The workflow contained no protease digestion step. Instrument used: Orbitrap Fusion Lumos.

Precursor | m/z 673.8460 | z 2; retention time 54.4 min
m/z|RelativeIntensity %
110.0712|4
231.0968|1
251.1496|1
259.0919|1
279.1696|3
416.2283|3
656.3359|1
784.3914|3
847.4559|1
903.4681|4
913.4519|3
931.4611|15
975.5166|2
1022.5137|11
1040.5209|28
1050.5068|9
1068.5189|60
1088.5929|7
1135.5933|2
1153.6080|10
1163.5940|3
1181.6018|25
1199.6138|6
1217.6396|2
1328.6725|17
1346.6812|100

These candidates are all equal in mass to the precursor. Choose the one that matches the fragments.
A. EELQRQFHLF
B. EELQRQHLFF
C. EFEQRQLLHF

A, i.e. EELQRQFHLF.

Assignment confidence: 99%
Marked peaks:
immonium H: 110.07
a2: 231.10
int. HL: 251.15
b2: 259.09
y2: 279.17
y3: 416.23
b5: 656.34
b6: 784.39
y6: 847.46
a7: 903.47
b7-H2O: 913.45
b7: 931.46
y7: 975.52
a8: 1040.52
b8-H2O: 1050.51
b8: 1068.52
y8: 1088.59
a9: 1153.61
b9-H2O: 1163.59
b9: 1181.60
y9: 1217.64
parent: 1346.68